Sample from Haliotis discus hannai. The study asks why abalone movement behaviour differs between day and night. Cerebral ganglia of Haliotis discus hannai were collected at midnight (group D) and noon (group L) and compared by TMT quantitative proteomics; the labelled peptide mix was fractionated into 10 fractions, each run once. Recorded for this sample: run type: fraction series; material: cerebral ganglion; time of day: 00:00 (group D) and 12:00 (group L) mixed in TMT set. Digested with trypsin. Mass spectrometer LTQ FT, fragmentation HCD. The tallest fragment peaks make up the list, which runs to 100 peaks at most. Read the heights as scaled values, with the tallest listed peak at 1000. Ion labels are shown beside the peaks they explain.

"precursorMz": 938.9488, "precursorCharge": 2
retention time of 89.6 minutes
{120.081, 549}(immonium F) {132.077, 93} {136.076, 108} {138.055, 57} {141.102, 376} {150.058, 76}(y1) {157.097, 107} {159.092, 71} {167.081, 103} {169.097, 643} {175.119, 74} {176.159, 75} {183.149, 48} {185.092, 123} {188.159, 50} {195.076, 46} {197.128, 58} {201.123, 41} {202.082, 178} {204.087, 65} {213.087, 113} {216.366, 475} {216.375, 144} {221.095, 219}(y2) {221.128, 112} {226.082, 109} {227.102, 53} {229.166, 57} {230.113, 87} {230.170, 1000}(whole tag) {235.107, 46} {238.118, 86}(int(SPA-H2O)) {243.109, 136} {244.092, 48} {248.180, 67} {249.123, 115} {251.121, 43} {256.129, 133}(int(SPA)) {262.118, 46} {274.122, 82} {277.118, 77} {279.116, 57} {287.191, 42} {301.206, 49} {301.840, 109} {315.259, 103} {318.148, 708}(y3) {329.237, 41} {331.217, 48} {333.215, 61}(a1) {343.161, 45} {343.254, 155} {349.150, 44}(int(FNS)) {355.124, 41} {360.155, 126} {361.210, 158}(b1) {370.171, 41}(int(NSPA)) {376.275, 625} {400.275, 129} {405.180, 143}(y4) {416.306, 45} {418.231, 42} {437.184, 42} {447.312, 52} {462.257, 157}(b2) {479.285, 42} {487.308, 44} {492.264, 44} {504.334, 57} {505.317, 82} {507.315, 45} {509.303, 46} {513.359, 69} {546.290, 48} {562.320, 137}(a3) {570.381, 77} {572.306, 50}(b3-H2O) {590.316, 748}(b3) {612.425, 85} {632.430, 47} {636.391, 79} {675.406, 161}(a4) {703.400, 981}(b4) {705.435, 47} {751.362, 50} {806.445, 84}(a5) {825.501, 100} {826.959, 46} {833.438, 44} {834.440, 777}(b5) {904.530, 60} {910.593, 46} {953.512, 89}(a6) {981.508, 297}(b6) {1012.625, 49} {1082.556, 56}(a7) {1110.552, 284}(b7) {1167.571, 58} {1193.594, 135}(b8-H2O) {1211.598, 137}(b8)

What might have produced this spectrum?
[TMT6plex]-MTQIMFETFNSPAM
Confidence in the match: high
Competing matches: none close

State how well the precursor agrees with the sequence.
The m/z calculates to 938.9459, so the error is +3.1 ppm.

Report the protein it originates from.
Actin (Q6U1K1), residues 120 to 133.

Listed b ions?
b1, b2, b3, b4, b5, b6, b7 and b8.

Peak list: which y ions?
y1, y2, y3 and y4.